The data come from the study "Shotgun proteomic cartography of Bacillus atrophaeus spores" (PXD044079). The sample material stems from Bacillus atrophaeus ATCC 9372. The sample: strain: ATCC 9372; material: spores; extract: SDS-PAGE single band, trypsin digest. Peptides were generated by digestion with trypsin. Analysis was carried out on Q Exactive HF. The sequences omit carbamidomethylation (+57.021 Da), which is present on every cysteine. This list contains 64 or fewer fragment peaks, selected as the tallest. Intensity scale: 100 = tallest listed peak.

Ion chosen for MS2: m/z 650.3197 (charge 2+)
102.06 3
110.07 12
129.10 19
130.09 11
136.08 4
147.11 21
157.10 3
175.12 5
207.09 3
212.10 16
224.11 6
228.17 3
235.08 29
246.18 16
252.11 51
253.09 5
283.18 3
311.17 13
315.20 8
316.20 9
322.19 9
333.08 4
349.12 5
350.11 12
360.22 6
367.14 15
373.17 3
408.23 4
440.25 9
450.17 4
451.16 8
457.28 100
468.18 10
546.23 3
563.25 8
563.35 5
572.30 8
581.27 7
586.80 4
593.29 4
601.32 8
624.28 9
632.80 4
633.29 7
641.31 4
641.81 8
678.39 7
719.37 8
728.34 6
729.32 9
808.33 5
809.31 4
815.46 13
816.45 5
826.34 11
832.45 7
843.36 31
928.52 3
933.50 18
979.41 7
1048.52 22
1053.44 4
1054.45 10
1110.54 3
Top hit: NHDTLFDPNVK (99%)
Molecular formula: C57H86N16O19; Monoisotopic mass: 1298.6255 Da; Error: -0.5 ppm; Bond coverage: 10 of 10; Measured neutral mass: 1298.625 Da; Residues the ladder does not order: none
Fragment ions: 110.07 [imm H] | 129.10 [y1-H2O] | 130.09 [y1-NH3] | 147.11 [y1] | 212.10 [int PN] | 224.11 [a2] | 228.17 [y2-H2O] | 235.08 [b2-NH3] | 246.18 [y2] | 252.11 [b2] | 311.17 [int PNV] | 349.12 [b3-H2O] | 350.11 [b3-NH3] | 360.22 [y3] | 367.14 [b3] | 440.25 [y4-NH3] | 450.17 [b4-H2O] | 451.16 [b4-NH3] | 457.28 [y4] | 468.18 [b4] | 563.25 [b5-H2O] | 572.30 [y5] | 581.27 [b5] | 593.29 [y10++] | 641.31 [precursor-H2O++] | 641.81 [precursor-NH3++] | 719.37 [y6] | 728.34 [b6] | 826.34 [b7-NH3] | 832.45 [y7] | 843.36 [b7] | 933.50 [y8] | 1048.52 [y9] | 1054.45 [b9]